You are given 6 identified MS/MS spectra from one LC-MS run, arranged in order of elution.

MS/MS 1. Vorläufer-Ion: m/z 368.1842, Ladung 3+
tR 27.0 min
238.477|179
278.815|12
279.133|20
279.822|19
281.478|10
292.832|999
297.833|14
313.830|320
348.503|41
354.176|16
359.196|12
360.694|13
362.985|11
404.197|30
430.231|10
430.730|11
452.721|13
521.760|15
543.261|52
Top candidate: [Gln->pyro-Glu]-QDRRERPY (highly likely)
Fragment annotation:
279.133  y2
292.832  y6+++
360.694  y5++
404.197  b6-NH3++
430.231  y6-NH3++
430.730  y6-NH3++ 13C
452.721  b7-NH3++

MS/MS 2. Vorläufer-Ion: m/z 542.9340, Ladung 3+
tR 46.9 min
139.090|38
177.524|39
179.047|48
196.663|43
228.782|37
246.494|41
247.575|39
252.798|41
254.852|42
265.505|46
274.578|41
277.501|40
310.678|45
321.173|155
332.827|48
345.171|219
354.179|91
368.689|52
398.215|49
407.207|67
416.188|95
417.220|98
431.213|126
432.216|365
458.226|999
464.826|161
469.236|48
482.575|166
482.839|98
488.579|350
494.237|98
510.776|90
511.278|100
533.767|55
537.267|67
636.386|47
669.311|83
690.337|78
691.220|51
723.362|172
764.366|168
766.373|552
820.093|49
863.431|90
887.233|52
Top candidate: SGRDKYGPPTRTEY (highly likely)
Fragment annotation:
345.171  b6-H2O++
354.179  b6++
416.188  b4
431.213  b8++
432.216  y7++
537.267  precursor-NH3+++
669.311  y5
723.362  b13++
764.366  b7
766.373  y6
863.431  y7

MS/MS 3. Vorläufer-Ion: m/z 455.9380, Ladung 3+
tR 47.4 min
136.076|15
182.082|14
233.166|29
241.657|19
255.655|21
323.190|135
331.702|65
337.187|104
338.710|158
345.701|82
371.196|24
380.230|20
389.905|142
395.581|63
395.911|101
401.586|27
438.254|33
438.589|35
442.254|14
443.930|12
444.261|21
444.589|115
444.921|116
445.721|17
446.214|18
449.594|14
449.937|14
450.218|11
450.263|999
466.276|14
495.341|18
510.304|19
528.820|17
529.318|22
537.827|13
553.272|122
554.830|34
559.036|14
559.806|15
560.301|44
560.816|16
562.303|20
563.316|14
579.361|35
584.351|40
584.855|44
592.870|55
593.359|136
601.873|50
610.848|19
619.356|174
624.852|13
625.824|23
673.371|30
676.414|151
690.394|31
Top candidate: KERLYPLRKY (almost certain)
Fragment annotation:
136.076  immonium Y
182.082  y1
255.655  b4-NH3++
337.187  b5-NH3++
338.710  y5++
345.701  b5++
442.254  b7-NH3++
449.937  precursor-H2O+++
450.263  precursor-NH3+++
466.276  y3
495.341  int. PLRK
510.304  b4-NH3
528.820  b8++
529.318  b8++ 13C
554.830  y8++
562.303  int. ERLY
579.361  y4
584.351  b9-NH3++
584.855  b9-NH3++ 13C
592.870  b9++
610.848  y9-NH3++
619.356  y9++
673.371  b5-NH3
676.414  y5
690.394  b5

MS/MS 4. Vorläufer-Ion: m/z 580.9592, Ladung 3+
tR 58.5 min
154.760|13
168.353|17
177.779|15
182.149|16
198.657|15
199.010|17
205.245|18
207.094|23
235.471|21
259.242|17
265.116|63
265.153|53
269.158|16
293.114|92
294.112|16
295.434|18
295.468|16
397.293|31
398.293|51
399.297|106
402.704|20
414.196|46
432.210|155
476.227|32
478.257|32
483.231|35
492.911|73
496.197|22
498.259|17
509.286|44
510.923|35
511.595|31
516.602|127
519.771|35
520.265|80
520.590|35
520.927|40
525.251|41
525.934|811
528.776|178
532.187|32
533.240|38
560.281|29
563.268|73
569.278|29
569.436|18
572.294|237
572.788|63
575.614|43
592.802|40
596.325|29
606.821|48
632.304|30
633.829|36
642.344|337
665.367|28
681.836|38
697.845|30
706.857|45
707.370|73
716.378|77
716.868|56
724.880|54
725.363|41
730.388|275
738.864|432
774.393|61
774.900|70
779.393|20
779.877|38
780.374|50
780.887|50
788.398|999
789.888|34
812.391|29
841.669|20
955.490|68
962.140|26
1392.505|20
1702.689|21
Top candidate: YEAGERRKGTDVNVF (highly likely)
Fragment annotation:
265.116  a2
265.153  y2
293.114  b2
478.257  y4
509.286  y9-H2O++
596.325  y10++
632.304  b11++
681.836  b12++
716.378  y13-NH3++
724.880  y13++
738.864  b13++
779.393  b14-H2O++
779.877  b14-NH3++
780.374  b14-NH3++ 13C
780.887  y14-NH3++
788.398  b14++

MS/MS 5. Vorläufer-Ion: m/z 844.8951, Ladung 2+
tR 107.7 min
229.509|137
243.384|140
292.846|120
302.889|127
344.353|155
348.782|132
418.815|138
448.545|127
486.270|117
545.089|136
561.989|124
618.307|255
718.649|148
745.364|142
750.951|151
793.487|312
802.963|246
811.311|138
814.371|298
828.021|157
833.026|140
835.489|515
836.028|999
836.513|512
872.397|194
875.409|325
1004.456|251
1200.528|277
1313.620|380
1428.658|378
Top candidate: AELEELEQEELDKN (highly likely)
Fragment annotation:
618.307  y5
814.371  b7
875.409  y7
1004.456  y8
1200.528  b10
1313.620  b11
1428.658  b12

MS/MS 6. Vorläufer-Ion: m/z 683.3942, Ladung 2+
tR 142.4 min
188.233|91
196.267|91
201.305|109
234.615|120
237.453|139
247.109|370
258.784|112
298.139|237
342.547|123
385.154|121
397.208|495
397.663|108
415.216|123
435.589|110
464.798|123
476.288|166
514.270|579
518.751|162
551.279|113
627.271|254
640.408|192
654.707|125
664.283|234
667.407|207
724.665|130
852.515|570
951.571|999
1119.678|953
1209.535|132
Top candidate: DLSVPLKVPGLPM (highly likely)
Fragment annotation:
247.109  y2
298.139  b3-H2O
397.208  b4-H2O
415.216  b4
476.288  y9++
514.270  y5
852.515  b8
951.571  y9
1119.678  b11

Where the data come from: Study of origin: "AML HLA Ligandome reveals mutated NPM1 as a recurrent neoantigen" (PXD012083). The sample was prepared from Homo sapiens. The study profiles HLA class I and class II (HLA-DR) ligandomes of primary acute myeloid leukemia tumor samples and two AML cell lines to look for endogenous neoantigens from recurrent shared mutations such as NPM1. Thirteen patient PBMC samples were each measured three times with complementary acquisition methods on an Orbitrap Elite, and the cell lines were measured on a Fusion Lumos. Sample conditions: material: peripheral blood mononuclear cells; clinical group: acute myeloid leukemia; extract: HLA-bound peptides (immunoprecipitation). Digestion protocol: none (no protease). The data were collected using CID fragmentation.